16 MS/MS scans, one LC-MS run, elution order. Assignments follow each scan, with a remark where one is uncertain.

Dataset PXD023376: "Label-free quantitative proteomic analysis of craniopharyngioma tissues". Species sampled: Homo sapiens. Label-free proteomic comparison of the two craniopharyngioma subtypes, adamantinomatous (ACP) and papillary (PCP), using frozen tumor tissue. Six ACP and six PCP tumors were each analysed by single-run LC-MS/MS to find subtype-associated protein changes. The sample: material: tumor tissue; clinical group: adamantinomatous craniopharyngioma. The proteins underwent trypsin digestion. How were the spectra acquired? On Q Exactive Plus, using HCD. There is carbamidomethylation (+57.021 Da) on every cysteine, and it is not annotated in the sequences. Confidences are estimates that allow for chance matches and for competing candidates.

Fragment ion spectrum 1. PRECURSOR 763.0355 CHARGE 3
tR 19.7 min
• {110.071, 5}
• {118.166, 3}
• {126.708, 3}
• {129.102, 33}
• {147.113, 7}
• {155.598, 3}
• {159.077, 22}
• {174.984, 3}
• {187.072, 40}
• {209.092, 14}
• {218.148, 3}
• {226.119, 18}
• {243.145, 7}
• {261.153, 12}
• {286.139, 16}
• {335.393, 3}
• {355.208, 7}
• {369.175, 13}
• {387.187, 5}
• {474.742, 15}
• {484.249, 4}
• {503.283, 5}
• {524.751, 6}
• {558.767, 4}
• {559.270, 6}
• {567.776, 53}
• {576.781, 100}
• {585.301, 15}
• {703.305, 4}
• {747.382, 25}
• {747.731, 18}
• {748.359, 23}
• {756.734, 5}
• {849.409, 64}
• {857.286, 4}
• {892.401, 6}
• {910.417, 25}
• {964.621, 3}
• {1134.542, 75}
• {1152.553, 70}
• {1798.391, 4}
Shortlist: none found

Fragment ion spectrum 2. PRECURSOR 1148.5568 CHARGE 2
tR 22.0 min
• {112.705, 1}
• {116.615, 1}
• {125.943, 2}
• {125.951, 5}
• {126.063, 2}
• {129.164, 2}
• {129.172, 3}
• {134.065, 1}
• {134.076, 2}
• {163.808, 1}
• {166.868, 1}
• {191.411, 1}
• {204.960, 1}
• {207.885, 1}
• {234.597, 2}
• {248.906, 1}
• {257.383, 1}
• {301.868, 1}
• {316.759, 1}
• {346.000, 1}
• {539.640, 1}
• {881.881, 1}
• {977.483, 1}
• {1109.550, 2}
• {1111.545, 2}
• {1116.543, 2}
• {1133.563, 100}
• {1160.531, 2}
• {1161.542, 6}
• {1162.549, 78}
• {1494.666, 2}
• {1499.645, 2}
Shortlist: unknown

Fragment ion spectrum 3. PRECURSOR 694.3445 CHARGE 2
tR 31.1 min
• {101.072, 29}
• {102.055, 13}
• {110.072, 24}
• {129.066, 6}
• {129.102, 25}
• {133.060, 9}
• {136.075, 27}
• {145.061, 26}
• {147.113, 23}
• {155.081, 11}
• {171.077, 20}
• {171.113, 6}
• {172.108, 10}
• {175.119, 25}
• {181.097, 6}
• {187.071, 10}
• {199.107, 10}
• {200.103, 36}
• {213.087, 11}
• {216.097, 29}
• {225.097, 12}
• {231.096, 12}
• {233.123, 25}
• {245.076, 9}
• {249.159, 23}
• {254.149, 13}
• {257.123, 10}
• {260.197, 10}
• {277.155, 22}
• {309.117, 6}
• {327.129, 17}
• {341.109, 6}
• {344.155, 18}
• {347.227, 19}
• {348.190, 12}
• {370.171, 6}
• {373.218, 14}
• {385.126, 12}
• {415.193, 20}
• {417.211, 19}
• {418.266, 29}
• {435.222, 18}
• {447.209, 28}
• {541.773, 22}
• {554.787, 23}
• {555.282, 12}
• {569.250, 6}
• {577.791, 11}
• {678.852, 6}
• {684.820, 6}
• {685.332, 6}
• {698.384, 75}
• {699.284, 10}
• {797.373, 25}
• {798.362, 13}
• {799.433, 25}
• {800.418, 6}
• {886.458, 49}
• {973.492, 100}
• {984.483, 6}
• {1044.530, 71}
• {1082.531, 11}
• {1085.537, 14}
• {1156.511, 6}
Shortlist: {"SGAQASSTPLS[Formyl]PTR": "fairly confident"}
Modified residues: formylation on S11 | Elemental formula: C56H94N18O23 | Monoisotopic mass: 1386.6739 Da
Fragment assignments: Q immonium 101.072; internal GA 129.066; b(2) 145.061; internal TP-CO 171.113; internal AQ-CO 172.108; y(1) 175.119; internal TP-H2O 181.097; internal TP 199.107; internal AQ 200.103; internal S[Formyl]P 213.087; b(3) 216.097; internal GAQ 257.123; b(4)-NH3 327.129; b(4) 344.155; y(3) 373.218; b(5) 415.193; y(8)-NH3++ 435.222; y(11)-H2O++ 577.791; precursor-H2O++ 685.332; y(6) 698.384; y(7) 799.433; y(8) 886.458; y(9) 973.492; y(10) 1044.530

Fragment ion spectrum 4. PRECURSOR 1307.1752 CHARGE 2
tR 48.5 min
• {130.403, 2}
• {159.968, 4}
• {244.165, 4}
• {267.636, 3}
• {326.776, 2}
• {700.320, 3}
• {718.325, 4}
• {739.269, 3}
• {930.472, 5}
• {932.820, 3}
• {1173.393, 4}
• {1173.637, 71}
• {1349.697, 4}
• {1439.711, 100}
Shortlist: unknown

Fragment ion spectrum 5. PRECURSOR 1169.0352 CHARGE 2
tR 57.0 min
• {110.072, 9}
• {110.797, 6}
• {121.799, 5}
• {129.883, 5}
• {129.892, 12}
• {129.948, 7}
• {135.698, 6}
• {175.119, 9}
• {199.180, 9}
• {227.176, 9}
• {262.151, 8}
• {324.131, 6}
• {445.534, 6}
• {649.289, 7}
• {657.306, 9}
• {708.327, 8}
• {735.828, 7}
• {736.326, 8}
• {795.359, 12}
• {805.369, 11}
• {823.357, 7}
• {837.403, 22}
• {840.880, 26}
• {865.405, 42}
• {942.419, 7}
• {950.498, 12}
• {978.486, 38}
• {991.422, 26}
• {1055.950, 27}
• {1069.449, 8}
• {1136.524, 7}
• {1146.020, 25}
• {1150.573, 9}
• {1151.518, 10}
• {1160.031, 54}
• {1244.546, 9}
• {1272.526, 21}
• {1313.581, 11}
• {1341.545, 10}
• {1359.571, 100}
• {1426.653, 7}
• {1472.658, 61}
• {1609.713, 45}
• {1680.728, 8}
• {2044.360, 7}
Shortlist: {"LLEGEDAHLS[Formyl]SSQFSSGSQSSR": "doubtful", "LLEGEDAHLSS[Formyl]SQFSSGSQSSR": "doubtful", "LLEGEDAHLSSS[Formyl]QFSSGSQSSR": "doubtful"}
Fragment assignments for the leading candidate: H immonium 110.072; y(1) 175.119; a(2) 199.180; b(2) 227.176; y(2) 262.151; internal DAH 324.131; b(6) 657.306; y(7) 708.327; y(8) 795.359; y(15)++ 805.369; a(8) 837.403; y(16)++ 840.880; b(8) 865.405; y(9) 942.419; a(9) 950.498; b(9) 978.486; y(19)++ 991.422; y(20)++ 1055.950; precursor-H2O++ 1160.031; y(12) 1244.546; y(13)-H2O 1341.545; y(13) 1359.571; y(14) 1472.658; y(15) 1609.713; y(16) 1680.728

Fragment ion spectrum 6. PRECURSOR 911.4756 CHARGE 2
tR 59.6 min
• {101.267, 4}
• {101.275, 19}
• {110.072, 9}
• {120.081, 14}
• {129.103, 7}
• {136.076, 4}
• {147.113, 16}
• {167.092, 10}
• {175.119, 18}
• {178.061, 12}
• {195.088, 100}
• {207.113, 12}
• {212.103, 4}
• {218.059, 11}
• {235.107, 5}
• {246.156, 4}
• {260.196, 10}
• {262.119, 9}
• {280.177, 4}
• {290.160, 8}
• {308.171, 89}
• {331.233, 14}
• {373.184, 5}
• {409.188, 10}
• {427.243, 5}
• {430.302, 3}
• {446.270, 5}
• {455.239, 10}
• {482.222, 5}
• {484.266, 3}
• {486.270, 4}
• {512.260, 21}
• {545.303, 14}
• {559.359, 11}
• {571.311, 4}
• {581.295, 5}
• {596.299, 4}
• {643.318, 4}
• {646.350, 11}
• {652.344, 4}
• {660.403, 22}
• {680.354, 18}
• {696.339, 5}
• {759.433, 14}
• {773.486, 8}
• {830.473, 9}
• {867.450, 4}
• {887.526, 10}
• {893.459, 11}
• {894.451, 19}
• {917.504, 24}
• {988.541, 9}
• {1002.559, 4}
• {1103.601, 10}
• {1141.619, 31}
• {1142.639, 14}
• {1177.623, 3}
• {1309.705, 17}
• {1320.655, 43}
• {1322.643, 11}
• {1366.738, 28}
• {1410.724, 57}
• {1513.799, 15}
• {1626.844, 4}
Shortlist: {"GHLFGPAPGEQTQAVAIK selected as M+1": "fairly confident"}
Modified residues: none | Elemental formula: C82H129N23O24 | Monoisotopic mass: 1819.9581 Da
Fragment assignments: H immonium 110.072; F immonium 120.081; y(1)-H2O 129.103; y(1) 147.113; a(2) 167.092; b(2) 195.088; y(2) 260.196; a(3) 280.177; b(3)-H2O 290.160; b(3) 308.171; y(3) 331.233; internal FGPA 373.184; a(4) 427.243; y(4) 430.302; b(4) 455.239; a(5) 484.266; b(5) 512.260; y(11)++ 571.311; y(13)-H2O++ 646.350; b(7) 680.354; b(14)++ 696.339; y(11) 1141.619; y(13) 1309.705; y(14) 1366.738; y(15) 1513.799

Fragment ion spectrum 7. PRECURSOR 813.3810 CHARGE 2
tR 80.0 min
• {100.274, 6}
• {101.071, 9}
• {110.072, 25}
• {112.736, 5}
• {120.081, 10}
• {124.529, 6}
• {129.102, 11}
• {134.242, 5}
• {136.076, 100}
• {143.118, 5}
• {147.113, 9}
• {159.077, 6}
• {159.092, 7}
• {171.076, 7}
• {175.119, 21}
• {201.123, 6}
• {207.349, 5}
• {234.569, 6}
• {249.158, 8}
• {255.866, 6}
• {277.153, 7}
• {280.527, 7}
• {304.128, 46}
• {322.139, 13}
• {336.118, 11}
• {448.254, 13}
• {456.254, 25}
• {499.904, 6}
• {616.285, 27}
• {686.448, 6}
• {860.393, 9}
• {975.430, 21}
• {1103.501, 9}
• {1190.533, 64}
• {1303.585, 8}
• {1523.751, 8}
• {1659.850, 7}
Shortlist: {"ASYISQDMICPSPR selected as M+1": "confident"}
Modified residues: only the fixed ones | Elemental formula: C68H109N19O23S2 | Monoisotopic mass: 1623.7385 Da
Fragment assignments: Q immonium 101.071; Y immonium 136.076; b(2) 159.077; y(1) 175.119; internal IS 201.123; internal YI-CO 249.158; internal YI 277.153; b(3)-H2O 304.128; b(3) 322.139; y(4) 456.254; y(5) 616.285; y(8) 975.430; y(9) 1103.501; y(10) 1190.533

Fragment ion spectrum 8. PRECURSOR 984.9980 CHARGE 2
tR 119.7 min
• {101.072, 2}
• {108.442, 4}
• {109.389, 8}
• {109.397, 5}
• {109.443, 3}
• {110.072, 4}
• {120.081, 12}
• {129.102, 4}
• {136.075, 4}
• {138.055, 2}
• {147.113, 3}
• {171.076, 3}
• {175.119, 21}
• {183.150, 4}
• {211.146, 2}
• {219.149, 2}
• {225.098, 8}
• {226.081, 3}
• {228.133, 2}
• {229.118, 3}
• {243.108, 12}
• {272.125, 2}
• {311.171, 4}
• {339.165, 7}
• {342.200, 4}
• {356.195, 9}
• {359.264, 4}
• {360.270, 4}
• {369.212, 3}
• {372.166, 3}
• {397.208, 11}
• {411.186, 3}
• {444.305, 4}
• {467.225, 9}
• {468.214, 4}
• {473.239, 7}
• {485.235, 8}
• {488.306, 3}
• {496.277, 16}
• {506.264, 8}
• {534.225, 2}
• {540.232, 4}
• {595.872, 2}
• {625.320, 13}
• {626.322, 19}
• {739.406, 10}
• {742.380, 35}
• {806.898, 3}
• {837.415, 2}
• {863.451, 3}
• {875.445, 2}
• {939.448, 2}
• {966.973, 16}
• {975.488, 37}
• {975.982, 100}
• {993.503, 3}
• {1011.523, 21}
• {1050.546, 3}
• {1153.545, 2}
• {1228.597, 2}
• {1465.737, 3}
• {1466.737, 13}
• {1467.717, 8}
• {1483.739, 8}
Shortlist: {"QNLEPLFDSYTSELRR selected as M+1": "fairly confident"}
Modified residues: none | Elemental formula: C86H134N24O29 | Monoisotopic mass: 1966.9749 Da
Fragment assignments: a(1) 101.072; F immonium 120.081; Y immonium 136.075; y(1) 175.119; internal PL-CO 183.150; internal PL 211.146; b(2)-H2O 225.098; b(2)-NH3 226.081; internal NL 228.133; b(2) 243.108; b(3)-NH3 339.165; b(3) 356.195; y(3) 444.305; b(4)-H2O 467.225; internal PLFD 473.239; b(4) 485.235; y(8)++ 506.264; y(12)++ 742.380; y(13)++ 806.898; y(14)++ 863.451; b(8)-H2O 939.448; precursor-H2O++ 975.488; precursor-NH3++ 975.982; y(8)-H2O 993.503; y(8) 1011.523; y(12)-H2O 1465.737; y(12)-NH3 1466.737

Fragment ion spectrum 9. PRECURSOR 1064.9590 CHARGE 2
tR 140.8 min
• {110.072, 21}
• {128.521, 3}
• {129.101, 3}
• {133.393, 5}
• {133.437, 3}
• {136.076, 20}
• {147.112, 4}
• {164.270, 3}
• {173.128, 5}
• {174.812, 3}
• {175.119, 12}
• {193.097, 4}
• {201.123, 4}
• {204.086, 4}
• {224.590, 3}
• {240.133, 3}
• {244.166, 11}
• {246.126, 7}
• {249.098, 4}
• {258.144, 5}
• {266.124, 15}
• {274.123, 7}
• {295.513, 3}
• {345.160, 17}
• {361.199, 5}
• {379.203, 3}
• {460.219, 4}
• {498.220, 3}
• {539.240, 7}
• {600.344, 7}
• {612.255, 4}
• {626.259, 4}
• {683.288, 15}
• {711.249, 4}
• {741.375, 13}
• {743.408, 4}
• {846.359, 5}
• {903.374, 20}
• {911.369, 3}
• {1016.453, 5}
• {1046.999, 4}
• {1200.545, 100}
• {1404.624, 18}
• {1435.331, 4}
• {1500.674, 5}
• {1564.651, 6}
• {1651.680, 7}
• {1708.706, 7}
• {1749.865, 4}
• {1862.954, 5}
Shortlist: {"SLGYGSCGFPSLGYGSGFCR": "confident"}
Modified residues: only the fixed ones | Elemental formula: C93H133N25O29S2 | Monoisotopic mass: 2127.9142 Da
Fragment assignments: Y immonium 136.076; a(2) 173.128; y(1) 175.119; b(2) 201.123; b(3)-H2O 240.133; b(3) 258.144; b(5)-H2O 460.219; y(4) 539.240; y(5) 626.259; y(6) 683.288; y(7) 846.359; y(8) 903.374; b(9)-H2O 911.369; y(9) 1016.453; y(11) 1200.545; y(13) 1404.624; y(14) 1564.651; y(15) 1651.680; y(16) 1708.706

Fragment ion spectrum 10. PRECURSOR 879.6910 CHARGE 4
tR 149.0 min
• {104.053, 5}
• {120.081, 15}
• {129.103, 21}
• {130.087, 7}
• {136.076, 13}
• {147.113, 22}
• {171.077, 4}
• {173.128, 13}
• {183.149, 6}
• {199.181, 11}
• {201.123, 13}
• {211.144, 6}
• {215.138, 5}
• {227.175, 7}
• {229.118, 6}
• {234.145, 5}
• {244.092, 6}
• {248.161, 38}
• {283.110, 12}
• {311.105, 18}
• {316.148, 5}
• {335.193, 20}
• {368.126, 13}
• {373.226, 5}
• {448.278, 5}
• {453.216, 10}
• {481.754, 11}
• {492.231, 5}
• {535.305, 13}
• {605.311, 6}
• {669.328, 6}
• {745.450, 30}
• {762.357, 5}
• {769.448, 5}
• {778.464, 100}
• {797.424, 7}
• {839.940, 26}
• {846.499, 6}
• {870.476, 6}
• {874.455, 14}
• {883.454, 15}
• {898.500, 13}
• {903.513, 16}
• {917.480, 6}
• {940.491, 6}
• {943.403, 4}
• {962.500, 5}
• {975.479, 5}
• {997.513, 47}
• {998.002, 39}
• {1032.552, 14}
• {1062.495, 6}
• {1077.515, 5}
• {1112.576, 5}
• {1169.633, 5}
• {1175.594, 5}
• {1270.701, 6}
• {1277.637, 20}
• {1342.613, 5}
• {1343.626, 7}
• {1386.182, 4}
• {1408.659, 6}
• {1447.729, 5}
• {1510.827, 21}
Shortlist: {"SREPQAKPQLDLSIDSLDLSCEEGTPLSITSK selected as M+1": "leaning"}
Fragment assignments: y(1)-H2O 129.103; y(1)-NH3 130.087; y(1) 147.113; y(2) 234.145; internal DLS 316.148; y(3) 335.193; y(7)++ 373.226; y(4) 448.278; b(4)-NH3 453.216; y(5) 535.305; b(6) 669.328; y(7) 745.450; b(7) 797.424; b(15)++ 839.940; y(8) 846.499; b(16)-H2O++ 874.455; b(16)++ 883.454; y(9) 903.513; b(18)++ 997.513; y(10) 1032.552; y(13) 1408.659

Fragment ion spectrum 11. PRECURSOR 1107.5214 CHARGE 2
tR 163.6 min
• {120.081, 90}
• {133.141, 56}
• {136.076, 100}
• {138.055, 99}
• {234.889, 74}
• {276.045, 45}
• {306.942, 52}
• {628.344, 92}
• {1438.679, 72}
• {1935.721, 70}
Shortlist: unknown

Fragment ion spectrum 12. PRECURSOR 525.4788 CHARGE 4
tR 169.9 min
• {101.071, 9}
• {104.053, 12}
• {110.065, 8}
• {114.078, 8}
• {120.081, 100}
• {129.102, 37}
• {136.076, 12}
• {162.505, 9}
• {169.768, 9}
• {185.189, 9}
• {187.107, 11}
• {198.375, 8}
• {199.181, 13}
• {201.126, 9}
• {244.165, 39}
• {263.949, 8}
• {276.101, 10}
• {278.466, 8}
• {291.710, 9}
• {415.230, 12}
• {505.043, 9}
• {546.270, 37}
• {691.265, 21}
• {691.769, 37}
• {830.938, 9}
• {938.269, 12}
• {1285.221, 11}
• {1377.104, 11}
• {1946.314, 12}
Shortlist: {"SVYSDRGDDSPDSSPEEQK selected as M+1": "doubtful"}
Fragment assignments: Q immonium 101.071; y(1)-H2O 129.102; Y immonium 136.076; b(2) 187.107; b(13)++ 691.265; b(13)++ isotope 691.769

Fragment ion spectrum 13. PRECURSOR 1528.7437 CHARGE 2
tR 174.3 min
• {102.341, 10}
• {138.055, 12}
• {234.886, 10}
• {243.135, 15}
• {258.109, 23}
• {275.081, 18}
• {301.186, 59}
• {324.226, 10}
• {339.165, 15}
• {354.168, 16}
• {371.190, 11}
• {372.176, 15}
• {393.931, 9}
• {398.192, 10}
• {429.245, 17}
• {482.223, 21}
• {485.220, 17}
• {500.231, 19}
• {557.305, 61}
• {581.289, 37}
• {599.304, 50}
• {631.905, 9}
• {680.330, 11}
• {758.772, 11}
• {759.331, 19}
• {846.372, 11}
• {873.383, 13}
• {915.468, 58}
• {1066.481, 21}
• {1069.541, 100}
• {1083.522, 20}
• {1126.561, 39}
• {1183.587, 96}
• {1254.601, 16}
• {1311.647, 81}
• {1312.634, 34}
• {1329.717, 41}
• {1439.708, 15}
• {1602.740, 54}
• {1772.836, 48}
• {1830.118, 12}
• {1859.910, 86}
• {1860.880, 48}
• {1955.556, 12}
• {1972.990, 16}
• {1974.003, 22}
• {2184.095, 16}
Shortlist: {"ELEQVCNPIISGLYQGAGGPGPGGFGAQGPK selected as M+1": "leaning", "ELEQVCN[Deamidated]PIISGLYQGAGGPGPGGFGAQGPK": "doubtful"}
Fragment assignments for the leading candidate: b(2) 243.135; internal EQ 258.109; internal CN 275.081; y(3) 301.186; internal PII 324.226; b(3)-H2O 354.168; internal LEQ 371.190; b(3) 372.176; y(4) 429.245; b(4)-H2O 482.223; internal CNPI 485.220; b(4) 500.231; y(6) 557.305; b(5)-H2O 581.289; b(5) 599.304; b(6) 759.331; b(7) 873.383; y(10) 915.468; b(9)-NH3 1066.481; y(12) 1069.541; b(9) 1083.522; y(13) 1126.561; y(14) 1183.587; y(15) 1254.601; y(16) 1311.647; y(17) 1439.708; y(18) 1602.740; y(21) 1859.910; y(22) 1972.990; y(22) isotope 1974.003

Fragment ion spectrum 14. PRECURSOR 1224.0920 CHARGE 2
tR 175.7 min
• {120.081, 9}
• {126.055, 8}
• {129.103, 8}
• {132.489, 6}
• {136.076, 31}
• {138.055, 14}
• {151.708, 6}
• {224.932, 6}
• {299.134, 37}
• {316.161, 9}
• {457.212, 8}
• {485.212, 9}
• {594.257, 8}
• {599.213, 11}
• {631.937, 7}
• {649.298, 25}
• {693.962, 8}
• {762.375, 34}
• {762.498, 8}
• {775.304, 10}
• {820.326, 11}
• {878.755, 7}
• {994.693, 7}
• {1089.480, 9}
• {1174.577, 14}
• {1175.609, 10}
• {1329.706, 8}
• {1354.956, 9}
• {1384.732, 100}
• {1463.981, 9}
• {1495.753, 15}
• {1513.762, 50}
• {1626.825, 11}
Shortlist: {"GDYPSNWIEPLGGNAILNCEVK selected as M+1": "fairly confident"}
Modified residues: only the fixed ones | Elemental formula: C108H164N28O35S | Monoisotopic mass: 2445.1635 Da
Fragment assignments: y(1)-H2O 129.103; Y immonium 136.076; internal PSN 299.134; internal PSNW 485.212; y(5) 649.298; y(6) 762.375; b(7) 820.326; y(11) 1174.577; y(13) 1384.732; y(14)-H2O 1495.753; y(14) 1513.762; y(15) 1626.825

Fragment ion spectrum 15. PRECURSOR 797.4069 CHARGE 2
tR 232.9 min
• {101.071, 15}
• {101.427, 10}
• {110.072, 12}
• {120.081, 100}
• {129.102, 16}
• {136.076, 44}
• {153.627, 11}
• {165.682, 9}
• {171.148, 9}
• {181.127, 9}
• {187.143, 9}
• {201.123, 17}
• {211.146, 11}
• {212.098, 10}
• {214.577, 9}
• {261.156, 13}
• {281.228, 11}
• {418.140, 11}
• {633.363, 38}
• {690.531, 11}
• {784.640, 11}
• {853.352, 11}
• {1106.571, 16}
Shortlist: {"KNEDLKQM[Oxidation]LESNK selected as M+1": "tentative"}
Fragment assignments: Q immonium 101.071; y(1)-H2O 129.102; y(2) 261.156; y(9) 1106.571

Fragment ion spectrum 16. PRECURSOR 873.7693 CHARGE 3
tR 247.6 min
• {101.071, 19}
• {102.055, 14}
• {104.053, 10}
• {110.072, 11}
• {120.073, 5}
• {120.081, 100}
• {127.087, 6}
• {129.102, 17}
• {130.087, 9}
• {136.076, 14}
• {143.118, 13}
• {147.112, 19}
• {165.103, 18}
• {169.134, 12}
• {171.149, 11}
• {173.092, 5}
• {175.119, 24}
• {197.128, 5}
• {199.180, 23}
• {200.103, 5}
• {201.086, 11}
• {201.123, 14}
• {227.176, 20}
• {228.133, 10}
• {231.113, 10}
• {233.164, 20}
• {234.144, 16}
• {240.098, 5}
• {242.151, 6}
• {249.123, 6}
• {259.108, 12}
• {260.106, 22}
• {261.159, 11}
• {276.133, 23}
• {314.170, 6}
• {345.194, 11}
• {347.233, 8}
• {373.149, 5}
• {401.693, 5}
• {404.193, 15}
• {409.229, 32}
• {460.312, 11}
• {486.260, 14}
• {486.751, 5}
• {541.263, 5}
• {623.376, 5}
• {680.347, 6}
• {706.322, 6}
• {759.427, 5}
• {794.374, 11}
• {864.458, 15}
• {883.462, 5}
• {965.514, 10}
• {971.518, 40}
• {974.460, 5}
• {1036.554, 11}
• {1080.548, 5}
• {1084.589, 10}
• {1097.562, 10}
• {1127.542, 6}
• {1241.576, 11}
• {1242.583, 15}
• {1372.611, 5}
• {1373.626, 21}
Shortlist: {"FQQVSDPVAAEFSLNTQMYLLSK selected as M+3": "leaning", "FQQVSDPVAAEFSLN[Deamidated]TQMYLLSK selected as M+2": "doubtful", "FQQVSDPVAAEFSLNTQ[Deamidated]MYLLSK selected as M+2": "doubtful"}
Fragment assignments for the leading candidate: Q immonium 101.071; E immonium 102.055; M immonium 104.053; F immonium 120.081; y(1)-H2O 129.102; y(1)-NH3 130.087; Y immonium 136.076; y(1) 147.112; y(2) 234.144; internal VAA 242.151; b(2)-NH3 259.108; b(2) 276.133; b(3) 404.193; y(4) 460.312; y(5) 623.376; y(7)-H2O 864.458; y(8)-H2O 965.514; y(9) 1097.562